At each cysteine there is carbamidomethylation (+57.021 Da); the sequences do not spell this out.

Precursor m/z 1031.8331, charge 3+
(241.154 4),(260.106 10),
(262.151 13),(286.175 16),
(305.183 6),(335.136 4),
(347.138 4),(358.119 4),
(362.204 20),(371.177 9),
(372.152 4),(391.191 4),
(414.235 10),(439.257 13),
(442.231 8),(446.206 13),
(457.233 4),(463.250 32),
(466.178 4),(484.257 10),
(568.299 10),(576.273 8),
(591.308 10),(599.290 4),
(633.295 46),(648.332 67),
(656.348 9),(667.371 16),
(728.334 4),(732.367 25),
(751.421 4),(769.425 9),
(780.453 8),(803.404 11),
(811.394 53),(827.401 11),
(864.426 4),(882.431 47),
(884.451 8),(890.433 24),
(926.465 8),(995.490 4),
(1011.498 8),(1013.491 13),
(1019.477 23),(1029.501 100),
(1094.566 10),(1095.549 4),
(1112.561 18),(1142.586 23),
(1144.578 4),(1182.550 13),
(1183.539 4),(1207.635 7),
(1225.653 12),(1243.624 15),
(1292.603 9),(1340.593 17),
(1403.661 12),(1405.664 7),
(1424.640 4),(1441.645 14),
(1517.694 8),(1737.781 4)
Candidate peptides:
1. SVVCPILDEVIMGYNCTIFAYGQTGTGK (0.99)
Modifications: only the fixed ones
Theoretical neutral mass: 3092.4657 Da
Precursor error: +3.8 ppm
Share of listed intensity explained: 65%
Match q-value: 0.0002
Species: Homo sapiens
Stretches of unproven order: S1-V3, P5-I6, G13-Y14, T26-K28
Assignments: internal VC (260.106) | b3 (286.175) | y3 (305.183) | internal GYN (335.136) | y4 (362.204) | internal CPI (371.177) | internal PILD (439.257) | b4 (446.206) | y5 (463.250) | internal MGYN (466.178) | internal CPIL (484.257) | internal PILDE (568.299) | y6 (591.308) | y7 (648.332) | b6 (656.348) | b7-H2O (751.421) | b7 (769.425) | y8 (811.394) | y9-H2O (864.426) | y9 (882.431) | b8 (884.451) | b9-H2O (995.490) | y10-H2O (1011.498) | b9 (1013.491) | y10 (1029.501) | b10-H2O (1094.566) | b10 (1112.561) | y11 (1142.586) | b11-H2O (1207.635) | b11 (1225.653) | y12 (1243.624) | y13 (1403.661) | y14 (1517.694) | y16 (1737.781)

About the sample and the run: Derived from Homo sapiens. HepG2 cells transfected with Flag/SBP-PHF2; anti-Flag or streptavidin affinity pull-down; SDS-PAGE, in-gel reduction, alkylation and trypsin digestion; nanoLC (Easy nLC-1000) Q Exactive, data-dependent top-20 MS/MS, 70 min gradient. Experimental condition: strain: HepG2; material: cells; genotype: overexpression of Flag/SBP-tagged PHF2; extract: anti-Flag affinity pull-down; treatment: bait: Flag/SBP-PHF2. The sample was digested using trypsin. The fragmentation method was HCD, and the measurements were made on Q Exactive.